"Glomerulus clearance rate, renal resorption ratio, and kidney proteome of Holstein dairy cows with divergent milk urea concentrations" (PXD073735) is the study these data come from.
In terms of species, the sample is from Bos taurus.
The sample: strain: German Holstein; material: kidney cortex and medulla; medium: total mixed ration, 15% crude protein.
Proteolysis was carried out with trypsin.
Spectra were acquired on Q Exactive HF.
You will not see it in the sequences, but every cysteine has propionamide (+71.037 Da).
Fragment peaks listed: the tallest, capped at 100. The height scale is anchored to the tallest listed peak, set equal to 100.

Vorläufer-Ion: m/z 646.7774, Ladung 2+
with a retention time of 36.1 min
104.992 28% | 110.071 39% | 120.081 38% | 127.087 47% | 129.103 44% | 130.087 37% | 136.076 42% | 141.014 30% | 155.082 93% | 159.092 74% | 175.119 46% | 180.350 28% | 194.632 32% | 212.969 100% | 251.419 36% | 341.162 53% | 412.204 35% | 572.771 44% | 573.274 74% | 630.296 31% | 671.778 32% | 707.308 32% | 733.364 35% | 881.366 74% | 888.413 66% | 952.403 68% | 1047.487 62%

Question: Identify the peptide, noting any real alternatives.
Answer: GPWACVGDM[+15.9949]NR
Estimated confidence: 99%

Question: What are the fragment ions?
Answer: 175.12 (y1) | 707.31 (y6) | 881.37 (y7) | 952.40 (y8) | 155.08 (b2) | 341.16 (b3) | 412.20 (b4) | 127.09 (a2) | 159.09 (imm W)

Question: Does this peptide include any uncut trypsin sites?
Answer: No missed sites.

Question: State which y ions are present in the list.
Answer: y1, y6, y7 and y8.